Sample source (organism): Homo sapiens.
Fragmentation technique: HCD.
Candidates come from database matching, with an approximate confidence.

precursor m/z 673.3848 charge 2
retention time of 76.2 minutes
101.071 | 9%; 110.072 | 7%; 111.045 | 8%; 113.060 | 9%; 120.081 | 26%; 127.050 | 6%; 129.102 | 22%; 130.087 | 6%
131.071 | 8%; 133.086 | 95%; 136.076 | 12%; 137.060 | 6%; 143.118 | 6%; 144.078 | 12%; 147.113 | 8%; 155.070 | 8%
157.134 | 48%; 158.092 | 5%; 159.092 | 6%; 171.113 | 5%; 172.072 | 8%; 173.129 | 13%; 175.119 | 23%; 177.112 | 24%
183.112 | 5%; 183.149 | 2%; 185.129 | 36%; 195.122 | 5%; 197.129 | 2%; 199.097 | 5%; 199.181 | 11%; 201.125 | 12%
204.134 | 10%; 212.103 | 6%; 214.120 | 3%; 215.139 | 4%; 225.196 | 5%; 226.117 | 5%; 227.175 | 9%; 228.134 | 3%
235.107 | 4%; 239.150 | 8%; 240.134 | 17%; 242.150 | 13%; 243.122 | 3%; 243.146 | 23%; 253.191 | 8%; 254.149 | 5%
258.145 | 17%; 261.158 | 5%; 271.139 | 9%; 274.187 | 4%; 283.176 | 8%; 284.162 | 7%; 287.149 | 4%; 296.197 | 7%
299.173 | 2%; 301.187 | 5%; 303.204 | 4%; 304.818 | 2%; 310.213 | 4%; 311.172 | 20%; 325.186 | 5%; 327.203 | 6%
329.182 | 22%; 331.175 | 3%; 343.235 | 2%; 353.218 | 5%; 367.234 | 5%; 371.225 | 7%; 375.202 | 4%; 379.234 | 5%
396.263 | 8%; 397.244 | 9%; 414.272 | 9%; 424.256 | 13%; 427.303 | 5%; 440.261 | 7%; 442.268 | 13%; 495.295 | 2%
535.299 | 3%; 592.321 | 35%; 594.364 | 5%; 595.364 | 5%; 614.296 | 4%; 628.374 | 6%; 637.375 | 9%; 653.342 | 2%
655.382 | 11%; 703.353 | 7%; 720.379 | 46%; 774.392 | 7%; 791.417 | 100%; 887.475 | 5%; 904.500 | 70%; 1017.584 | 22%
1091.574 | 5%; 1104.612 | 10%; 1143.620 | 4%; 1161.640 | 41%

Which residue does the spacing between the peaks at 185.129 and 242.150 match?
The gap equals 57.021 and corresponds to glycine (G), which has a residue mass of 57.021.

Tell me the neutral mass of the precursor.
Mass (neutral) 1344.755 Da, computed as (m/z − 1.00728) × 2.

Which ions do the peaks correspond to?
y1 +R (175.119), y2 +V (274.187), y4 +FN (535.299), y5 +G (592.321), y6 +Q (720.379), y7 +A (791.417), y8 +L (904.500), y9 +L (1017.584), y10 +S (1104.612), y11 +G (1161.640), b2 +AL (185.129), b3 +G (242.150), b4 +S (329.182), b5 +L (442.268), y1-NH3 (158.092), y6-NH3 (703.353), y7-NH3 (774.392), y8-NH3 (887.475), y11-H2O (1143.620), b4-H2O (311.172), b5-H2O (424.256), a2 (157.134), a4 (301.187), a5 (414.272), int(LG-CO) (143.118), int(LG) (171.113), int(SL-CO) (173.129), int(SL-H2O) (183.112), int(LL-CO) (199.181), int(SL) (201.125), int(NV) (214.120), int(LL) (227.175), int(LGS-H2O) (240.134), int(LGS) (258.145), Imm-Q (101.071), Imm-F (120.081)

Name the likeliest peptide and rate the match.
1. ALGSLLAQGFNVR (very strong)

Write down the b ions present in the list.
b2, b3, b4 and b5.

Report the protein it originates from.
2-oxoadipate dehydrogenase complex component E1 (DHTKD1, Q96HY7), residues 578 to 590.